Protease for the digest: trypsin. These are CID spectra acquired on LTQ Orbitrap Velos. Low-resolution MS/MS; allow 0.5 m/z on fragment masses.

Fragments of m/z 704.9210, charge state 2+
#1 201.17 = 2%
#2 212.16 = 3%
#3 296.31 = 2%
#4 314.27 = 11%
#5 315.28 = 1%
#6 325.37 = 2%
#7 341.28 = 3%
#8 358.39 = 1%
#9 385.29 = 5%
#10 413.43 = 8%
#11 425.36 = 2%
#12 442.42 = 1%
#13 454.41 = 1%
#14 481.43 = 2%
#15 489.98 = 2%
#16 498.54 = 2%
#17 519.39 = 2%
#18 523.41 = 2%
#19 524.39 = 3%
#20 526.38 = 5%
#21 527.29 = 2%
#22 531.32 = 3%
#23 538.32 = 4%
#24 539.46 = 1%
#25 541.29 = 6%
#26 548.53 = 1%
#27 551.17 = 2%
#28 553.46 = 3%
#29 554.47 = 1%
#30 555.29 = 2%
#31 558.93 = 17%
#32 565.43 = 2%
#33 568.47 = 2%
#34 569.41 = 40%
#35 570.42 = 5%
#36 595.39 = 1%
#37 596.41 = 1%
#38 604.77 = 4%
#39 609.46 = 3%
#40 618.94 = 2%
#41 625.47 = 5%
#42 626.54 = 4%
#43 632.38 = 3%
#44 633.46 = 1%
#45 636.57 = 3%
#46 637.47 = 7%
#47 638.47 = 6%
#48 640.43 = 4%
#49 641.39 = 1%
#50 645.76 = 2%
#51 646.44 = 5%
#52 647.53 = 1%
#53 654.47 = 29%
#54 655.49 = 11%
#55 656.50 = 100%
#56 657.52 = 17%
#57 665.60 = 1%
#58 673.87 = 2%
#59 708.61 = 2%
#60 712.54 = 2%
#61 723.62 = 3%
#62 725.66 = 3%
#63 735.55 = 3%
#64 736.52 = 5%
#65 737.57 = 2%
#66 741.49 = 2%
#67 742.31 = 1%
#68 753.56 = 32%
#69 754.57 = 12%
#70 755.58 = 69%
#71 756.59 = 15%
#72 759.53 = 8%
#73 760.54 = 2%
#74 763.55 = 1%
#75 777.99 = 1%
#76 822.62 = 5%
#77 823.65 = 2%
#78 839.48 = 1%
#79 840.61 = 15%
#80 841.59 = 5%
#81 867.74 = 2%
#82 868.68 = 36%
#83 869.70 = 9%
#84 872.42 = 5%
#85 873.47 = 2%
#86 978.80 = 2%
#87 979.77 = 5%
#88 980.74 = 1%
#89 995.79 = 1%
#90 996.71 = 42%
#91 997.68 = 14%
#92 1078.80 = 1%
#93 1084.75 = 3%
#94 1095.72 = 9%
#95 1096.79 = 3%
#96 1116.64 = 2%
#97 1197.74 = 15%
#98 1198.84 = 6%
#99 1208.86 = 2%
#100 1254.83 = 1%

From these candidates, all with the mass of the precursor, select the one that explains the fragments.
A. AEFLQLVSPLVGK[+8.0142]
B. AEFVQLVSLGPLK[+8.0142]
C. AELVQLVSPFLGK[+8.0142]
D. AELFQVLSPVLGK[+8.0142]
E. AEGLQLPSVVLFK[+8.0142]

C, sequence AELVQLVSPFLGK[+8.0142].

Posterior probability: 99%
Fragment assignments:
- 212.16: y2+
- 314.27: b3+
- 385.29: a4+
- 413.43: b4+
- 524.39: b5-NH3+
- 541.29: b5+
- 569.41: y5+
- 570.42: y5+ isotope
- 636.57: b6-H2O+
- 637.47: b6-NH3+
- 654.47: b6+
- 655.49: b6+ isotope
- 656.50: y6+
- 657.52: y6+ isotope
- 735.55: b7-H2O+
- 736.52: b7-NH3+
- 753.56: b7+
- 754.57: b7+ isotope
- 755.58: y7+
- 756.59: y7+ isotope
- 822.62: b8-H2O+
- 840.61: b8+
- 841.59: b8+ isotope
- 868.68: y8+
- 869.70: y8+ isotope
- 996.71: y9+
- 997.68: y9+ isotope
- 1084.75: b10+
- 1095.72: y10+
- 1096.79: y10+ isotope
- 1197.74: b11+
- 1198.84: b11+ isotope
- 1208.86: y11+